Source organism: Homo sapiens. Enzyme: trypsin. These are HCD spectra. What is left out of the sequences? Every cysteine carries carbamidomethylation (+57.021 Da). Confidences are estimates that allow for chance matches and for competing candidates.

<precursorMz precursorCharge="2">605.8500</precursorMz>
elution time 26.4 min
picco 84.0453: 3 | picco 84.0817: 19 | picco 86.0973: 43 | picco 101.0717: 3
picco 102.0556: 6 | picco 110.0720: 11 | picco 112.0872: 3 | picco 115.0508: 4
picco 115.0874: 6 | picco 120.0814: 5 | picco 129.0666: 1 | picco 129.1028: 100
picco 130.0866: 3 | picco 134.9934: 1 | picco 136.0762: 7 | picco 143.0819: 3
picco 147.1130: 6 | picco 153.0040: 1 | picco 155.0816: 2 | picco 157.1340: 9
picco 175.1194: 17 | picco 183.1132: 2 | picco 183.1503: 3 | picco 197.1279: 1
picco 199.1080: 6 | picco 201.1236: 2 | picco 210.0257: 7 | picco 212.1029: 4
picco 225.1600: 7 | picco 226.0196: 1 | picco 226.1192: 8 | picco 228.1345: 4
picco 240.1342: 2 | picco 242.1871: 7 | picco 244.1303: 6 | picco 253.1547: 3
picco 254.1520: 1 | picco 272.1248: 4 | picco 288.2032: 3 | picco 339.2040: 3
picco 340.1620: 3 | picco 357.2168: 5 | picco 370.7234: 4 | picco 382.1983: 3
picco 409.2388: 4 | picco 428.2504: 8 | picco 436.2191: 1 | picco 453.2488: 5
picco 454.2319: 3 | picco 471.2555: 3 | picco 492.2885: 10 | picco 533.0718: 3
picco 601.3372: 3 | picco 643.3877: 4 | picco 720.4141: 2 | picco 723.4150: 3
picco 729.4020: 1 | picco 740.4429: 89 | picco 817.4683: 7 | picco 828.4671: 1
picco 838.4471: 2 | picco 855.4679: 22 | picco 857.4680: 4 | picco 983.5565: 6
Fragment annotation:
84.0453  imm. Q-NH3
84.0817  imm. K-NH3
86.0973  imm. L/I
101.0717  imm. Q
112.0872  imm. R-NH3
115.0508  b1
175.1194  y1
212.1029  internal PN
228.1345  b2
242.1871  internal LK
244.1303  internal KD
288.2032  y2
339.2040  b3-NH3
340.1620  internal PNQ
370.7234  y6(2+)
453.2488  b4-H2O
454.2319  b4-NH3
471.2555  b4
492.2885  y8(2+)
643.3877  y5
723.4150  y6-NH3
740.4429  y6
838.4471  y7-NH3
855.4679  y7
983.5565  y8
Call: [Carbamyl]-ALKDPNQLIR
Assignment confidence: 99%
PTMs: carbamylation on the N-terminus | Molecular formula: C52H91N17O16 | Theoretical neutral mass: 1209.6830 Da | Error: +2.0 ppm | Matched intensity: 52% | Taxon: Homo sapiens | Precursor neutral mass: 1209.685 Da | Residues the ladder does not order: N6-L8